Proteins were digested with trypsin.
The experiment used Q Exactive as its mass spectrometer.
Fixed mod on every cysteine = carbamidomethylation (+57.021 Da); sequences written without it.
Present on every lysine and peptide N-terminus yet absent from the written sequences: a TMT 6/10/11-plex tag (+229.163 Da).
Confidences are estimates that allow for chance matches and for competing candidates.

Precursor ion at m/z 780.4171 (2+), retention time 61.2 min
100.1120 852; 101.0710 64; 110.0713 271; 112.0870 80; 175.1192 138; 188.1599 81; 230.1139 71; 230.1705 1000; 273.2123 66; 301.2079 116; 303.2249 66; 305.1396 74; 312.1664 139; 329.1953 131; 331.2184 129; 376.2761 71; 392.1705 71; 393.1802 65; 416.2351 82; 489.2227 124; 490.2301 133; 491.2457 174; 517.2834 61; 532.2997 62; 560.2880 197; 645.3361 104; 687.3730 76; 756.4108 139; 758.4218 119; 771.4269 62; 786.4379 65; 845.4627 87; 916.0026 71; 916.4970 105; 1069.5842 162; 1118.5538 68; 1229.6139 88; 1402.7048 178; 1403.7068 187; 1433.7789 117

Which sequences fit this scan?
TCPVVTCALPGR (secure, 99%)

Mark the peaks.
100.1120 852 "n/a"; 101.0710 64 "n/a"; 110.0713 271 "n/a"; 112.0870 80 "imm R-NH3"; 175.1192 138 "y(1)"; 188.1599 81 "n/a"; 230.1139 71 "n/a"; 230.1705 1000 "cleaved tag"; 273.2123 66 "n/a"; 301.2079 116 "n/a"; 303.2249 66 "a(1)"; 305.1396 74 "n/a"; 312.1664 139 "y(3)-NH3"; 329.1953 131 "y(3)"; 331.2184 129 "b(1)"; 376.2761 71 "n/a"; 392.1705 71 "n/a"; 393.1802 65 "n/a"; 416.2351 82 "n/a"; 489.2227 124 "n/a"; 490.2301 133 "n/a"; 491.2457 174 "b(2)"; 517.2834 61 "n/a"; 532.2997 62 "n/a"; 560.2880 197 "n/a"; 645.3361 104 "n/a"; 687.3730 76 "b(4)"; 756.4108 139 "n/a"; 758.4218 119 "n/a"; 771.4269 62 "n/a"; 786.4379 65 "b(5)"; 845.4627 87 "n/a"; 916.0026 71 "n/a"; 916.4970 105 "n/a"; 1069.5842 162 "y(10)"; 1118.5538 68 "b(8)"; 1229.6139 88 "y(11)"; 1402.7048 178 "n/a"; 1403.7068 187 "n/a"; 1433.7789 117 "n/a"

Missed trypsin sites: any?
Missed sites: 0.

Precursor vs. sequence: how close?
From the calculated m/z, 780.4154, an error of +2.2 ppm follows.

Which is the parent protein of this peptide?
C-type lectin domain-containing protein (LOC119868926, A0A8C0M782), residues 65 to 76; it is shared, with other genes numbering 1.

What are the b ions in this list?
b1, b2, b4, b5 and b8.